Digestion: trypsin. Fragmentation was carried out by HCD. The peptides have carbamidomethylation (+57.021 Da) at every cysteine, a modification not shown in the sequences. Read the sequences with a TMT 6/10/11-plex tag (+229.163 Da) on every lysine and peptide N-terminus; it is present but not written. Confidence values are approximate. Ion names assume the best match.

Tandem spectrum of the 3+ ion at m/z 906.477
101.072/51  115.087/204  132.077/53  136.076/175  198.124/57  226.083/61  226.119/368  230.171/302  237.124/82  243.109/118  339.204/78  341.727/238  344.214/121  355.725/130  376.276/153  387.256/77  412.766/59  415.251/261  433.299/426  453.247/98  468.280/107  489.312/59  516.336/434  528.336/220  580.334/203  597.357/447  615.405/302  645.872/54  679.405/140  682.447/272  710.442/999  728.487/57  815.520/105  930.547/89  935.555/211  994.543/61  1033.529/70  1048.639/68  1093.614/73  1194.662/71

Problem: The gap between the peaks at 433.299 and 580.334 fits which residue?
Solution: For a gap of 147.035, the match is methionine (M) with oxidation, with residue mass 147.035.

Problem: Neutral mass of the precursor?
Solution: 2716.409 Da, i.e. (m/z − 1.00728) × 3.

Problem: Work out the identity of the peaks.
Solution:
710.442,b5-98
597.357,b4-98
516.336,y3-64
433.299,y2
226.119,int. PQ
230.171,cleaved tag
615.405,y4-64
415.251,b2
528.336,b3
935.555,b7-98
580.334,y3
136.076,imm(Y)
376.276,y1
679.405,y4
344.214,b1
243.109,int. NQ
815.520,y6-64
453.247,int. PQLN
930.547,y7-64
339.204,int. LPQ
387.256,a2
1093.614,y8-64
1194.662,y9-64
1033.529,b7
1048.639,b8-98
994.543,y7
198.124,int. PQ-28
728.487,y5-64
101.072,imm(Q)

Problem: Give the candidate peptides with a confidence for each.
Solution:
1. NAIS[Phospho]LPQLNQATYDSLVM[Oxidation]GK	0.99

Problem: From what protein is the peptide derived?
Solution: Cdc42 effector protein 1 (Cdc42ep1, Q91W92), residues 118 to 137.